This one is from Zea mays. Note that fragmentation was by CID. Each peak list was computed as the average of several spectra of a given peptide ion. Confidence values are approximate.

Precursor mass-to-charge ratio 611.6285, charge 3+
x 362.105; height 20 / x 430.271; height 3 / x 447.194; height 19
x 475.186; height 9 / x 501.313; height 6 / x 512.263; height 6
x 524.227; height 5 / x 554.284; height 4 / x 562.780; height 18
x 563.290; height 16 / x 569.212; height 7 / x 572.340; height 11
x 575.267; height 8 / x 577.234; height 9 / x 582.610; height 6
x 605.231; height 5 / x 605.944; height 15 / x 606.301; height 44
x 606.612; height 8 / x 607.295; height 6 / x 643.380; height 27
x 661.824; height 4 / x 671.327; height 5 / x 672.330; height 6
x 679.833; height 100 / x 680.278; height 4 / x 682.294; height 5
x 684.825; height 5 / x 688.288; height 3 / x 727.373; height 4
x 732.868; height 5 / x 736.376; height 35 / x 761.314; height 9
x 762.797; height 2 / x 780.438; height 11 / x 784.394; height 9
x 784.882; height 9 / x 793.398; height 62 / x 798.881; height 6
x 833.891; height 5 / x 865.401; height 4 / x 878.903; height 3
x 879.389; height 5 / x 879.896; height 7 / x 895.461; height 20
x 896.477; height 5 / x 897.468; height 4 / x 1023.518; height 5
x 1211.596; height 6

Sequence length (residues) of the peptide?
It has 17 residues.

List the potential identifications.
{"SC[Carbamidomethyl]NIFSTQDHAAAAIAR": "99%"}

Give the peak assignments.
362.105 is b3, 430.271 is y4, 447.194 is a4, 475.186 is b4, 512.263 is y10++, 562.780 is y11++, 563.290 is y11++ 13C, 572.340 is y6, 582.610 is y16+++, 605.231 is b5-NH3, 605.944 is p-NH3+++, 606.301 is y12++, 643.380 is y7, 671.327 is y13-NH3++, 679.833 is y13++, 727.373 is y14-H2O++, 736.376 is y14++, 780.438 is y8, 784.394 is y15-H2O++, 784.882 is y15-NH3++, 793.398 is y15++, 895.461 is y9, 896.477 is y9 13C, 897.468 is y9 13C2, 1023.518 is y10, 1211.596 is y12